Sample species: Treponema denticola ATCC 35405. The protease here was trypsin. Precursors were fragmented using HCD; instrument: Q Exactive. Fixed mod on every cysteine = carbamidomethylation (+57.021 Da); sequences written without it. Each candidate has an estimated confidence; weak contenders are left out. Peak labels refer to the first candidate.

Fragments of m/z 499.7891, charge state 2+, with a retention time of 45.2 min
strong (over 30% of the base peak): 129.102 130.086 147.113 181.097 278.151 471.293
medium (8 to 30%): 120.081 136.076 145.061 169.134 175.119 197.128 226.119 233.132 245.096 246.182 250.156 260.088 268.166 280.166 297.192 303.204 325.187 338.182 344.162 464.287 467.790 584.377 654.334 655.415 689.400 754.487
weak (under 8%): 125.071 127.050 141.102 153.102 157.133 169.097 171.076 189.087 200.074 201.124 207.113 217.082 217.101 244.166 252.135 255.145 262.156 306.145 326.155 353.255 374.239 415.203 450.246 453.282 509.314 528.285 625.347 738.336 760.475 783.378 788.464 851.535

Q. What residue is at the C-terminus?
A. Lysine (K)

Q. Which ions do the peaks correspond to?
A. y1 +K = 147.113; y2 +V = 246.182; y3 +G = 303.204; y4 +A = 374.239; y5 +P = 471.293; y6 +I = 584.377; y7 +A = 655.415; y8 +V = 754.487; y9 +P = 851.535; b2 +M(ox)P = 245.096; b3 +V = 344.162; b4 +A = 415.203; b5 +I = 528.285; b6 +P = 625.347; y1-H2O = 129.102; y1-NH3 = 130.086; b2-CH4SO = 181.097; b3-CH4SO = 280.166; b3-H2O = 326.155; b5-CH4SO = 464.287; b8-CH4SO = 689.400; b9-CH4SO = 788.464; a2 = 217.101; precursor-CH4SO²⁺ = 467.790; int(PAG) = 226.119; int(PVA) = 268.166; int(PAGV) = 325.187

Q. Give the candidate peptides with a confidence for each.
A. M(ox)PVAIPAGVK
Conf.: 0.99

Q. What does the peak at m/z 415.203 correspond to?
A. The identity of the m/z 415.203 peak is b4: the first 4 residues (MPVA), charge 1+.

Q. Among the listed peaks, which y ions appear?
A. y1, y2, y3, y4, y5, y6, y7, y8 and y9.

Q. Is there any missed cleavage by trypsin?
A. None were missed.